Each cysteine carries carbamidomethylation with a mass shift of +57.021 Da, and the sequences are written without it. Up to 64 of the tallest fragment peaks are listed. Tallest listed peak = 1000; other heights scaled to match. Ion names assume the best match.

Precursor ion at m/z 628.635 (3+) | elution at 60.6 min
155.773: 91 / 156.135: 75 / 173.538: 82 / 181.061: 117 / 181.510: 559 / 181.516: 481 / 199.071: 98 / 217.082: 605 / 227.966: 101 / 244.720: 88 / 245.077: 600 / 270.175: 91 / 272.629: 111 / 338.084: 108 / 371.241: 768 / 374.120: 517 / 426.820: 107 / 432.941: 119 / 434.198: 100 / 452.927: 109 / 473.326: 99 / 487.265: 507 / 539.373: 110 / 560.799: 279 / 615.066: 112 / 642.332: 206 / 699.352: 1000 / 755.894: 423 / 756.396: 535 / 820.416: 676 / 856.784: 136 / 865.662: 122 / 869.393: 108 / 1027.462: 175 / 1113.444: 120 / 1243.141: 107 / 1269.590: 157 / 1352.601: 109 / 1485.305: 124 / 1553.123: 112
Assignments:
| m/z | ion |
|---|---|
| 371.241 | y3 |
| 487.265 | y8++ |
| 560.799 | y9++ |
| 642.332 | y10++ |
| 699.352 | y11++ |
| 755.894 | y12++ |
| 820.416 | y13++ |
| 245.077 | b2 |
| 374.120 | b3 |
| 217.082 | a2 |
| 756.396 | y12++ isotope |
Possible sequences:
- DEEINYFPSRFDPVR	99%
Matched intensity: 60% | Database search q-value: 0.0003

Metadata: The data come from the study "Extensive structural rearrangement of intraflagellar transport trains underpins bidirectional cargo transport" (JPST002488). Material from Chlamydomonas reinhardtii was analysed. Recorded for this sample: strain: CC-4422 (dhc1b-3, mt+); genotype: dhc1b-3 temperature-sensitive dynein-2 heavy chain mutant; material: cilia; treatment: 34 °C for 10 hours, in situ DSSO cross-linking; medium: Tris-acetate-phosphate (TAP); extract: DSSO cross-linked peptides, size exclusion chromatography fraction; fraction: SEC B12. Digestion of the proteins employed trypsin. Mass spectrometer used: Orbitrap Eclipse.